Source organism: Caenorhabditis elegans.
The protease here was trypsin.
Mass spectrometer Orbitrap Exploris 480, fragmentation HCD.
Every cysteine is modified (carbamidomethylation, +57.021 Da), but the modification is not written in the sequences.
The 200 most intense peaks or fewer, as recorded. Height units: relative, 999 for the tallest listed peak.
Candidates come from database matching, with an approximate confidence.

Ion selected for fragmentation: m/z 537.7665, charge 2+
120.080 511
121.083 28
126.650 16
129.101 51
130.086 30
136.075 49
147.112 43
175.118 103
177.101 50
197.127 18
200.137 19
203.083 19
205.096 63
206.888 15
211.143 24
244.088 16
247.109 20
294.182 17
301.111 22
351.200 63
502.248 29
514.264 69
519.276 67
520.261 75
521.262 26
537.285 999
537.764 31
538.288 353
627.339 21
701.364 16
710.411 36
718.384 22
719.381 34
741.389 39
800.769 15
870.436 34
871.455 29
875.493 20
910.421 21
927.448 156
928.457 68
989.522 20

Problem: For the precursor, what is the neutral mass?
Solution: 1073.518 Da, from (m/z − 1.00728) × 2.

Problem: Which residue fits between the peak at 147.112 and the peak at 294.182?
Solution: The peaks are 147.070 apart, matching phenylalanine (F) with residue mass 147.068.

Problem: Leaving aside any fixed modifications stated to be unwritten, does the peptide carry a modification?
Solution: No, none.

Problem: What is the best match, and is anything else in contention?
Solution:
1. FGENLYGFK (0.99)

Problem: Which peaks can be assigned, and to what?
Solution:
F immonium: 120.080
y(8): 927.448
y(4): 514.264
y(8) M+1: 928.457
y(3): 351.200
b(2): 205.096
y(1)-H2O: 129.101
a(2): 177.101
Y immonium: 136.075
y(1): 147.112
y(6): 741.389
y(7): 870.436
parent²⁺: 537.764
y(1)-NH3: 130.086
F immonium M+1: 121.083
GEN internal: 301.111
y(5): 627.339
y(2): 294.182

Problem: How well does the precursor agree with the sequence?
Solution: Using the theoretical m/z of 537.7664, one obtains an error of +0.2 ppm.

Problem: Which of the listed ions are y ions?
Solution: y1, y2, y3, y4, y5, y6, y7 and y8.

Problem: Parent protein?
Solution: Leucine-rich repeat-containing protein (C56A3.5, Q18877), residues 36 to 44.